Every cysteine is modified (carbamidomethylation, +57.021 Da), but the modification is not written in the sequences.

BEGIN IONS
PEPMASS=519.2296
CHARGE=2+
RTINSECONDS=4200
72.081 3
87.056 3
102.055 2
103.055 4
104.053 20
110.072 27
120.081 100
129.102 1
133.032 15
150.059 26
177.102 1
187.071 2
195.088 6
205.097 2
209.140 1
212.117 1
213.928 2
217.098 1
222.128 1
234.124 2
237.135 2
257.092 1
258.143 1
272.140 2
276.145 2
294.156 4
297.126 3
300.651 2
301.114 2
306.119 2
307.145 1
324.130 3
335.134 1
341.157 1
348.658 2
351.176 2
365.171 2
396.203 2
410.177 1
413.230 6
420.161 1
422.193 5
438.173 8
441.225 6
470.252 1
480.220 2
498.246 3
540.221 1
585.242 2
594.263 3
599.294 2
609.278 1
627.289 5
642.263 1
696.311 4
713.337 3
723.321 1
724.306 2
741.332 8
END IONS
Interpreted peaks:
- immonium V, 72.08
- immonium N, 87.06
- immonium E, 102.06
- immonium M, 104.05
- immonium H, 110.07
- immonium F, 120.08
- y1, 150.06
- a2, 177.10
- int GE, 187.07
- int HG, 195.09
- b2, 205.10
- int VH-CO, 209.14
- int VH, 237.14
- int GVH, 294.16
- y2, 297.13
- int GEN, 301.11
- int HGE-H2O, 306.12
- int HGE, 324.13
- int GVHG, 351.18
- a4, 413.23
- int HGEN, 438.17
- b4, 441.23
- a5, 470.25
- b5, 498.25
- a6, 599.29
- b6-H2O, 609.28
- b6, 627.29
- a7, 713.34
- b7-H2O, 723.32
- b7-NH3, 724.31
- b7, 741.33
Candidates, best first:
* FGVHGENFM | almost certain
Molecular formula: C47H64N12O13S
Calculated monoisotopic mass: 1036.4437 Da
Precursor mass error: +1.0 ppm
Intensity explained: 80%
Cleavages seen: 6 of 8
Source protein: Small ribosomal subunit protein uS4 (rpsD, P66562)
Species: Staphylococcus aureus
Residues the ladder does not order: F1-G2, V3-H4

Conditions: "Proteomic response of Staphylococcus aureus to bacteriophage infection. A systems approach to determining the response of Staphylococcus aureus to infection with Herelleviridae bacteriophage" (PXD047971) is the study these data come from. The sample is from Staphylococcus aureus. Digestion was done with trypsin. Acquisition instrument: Q Exactive HF.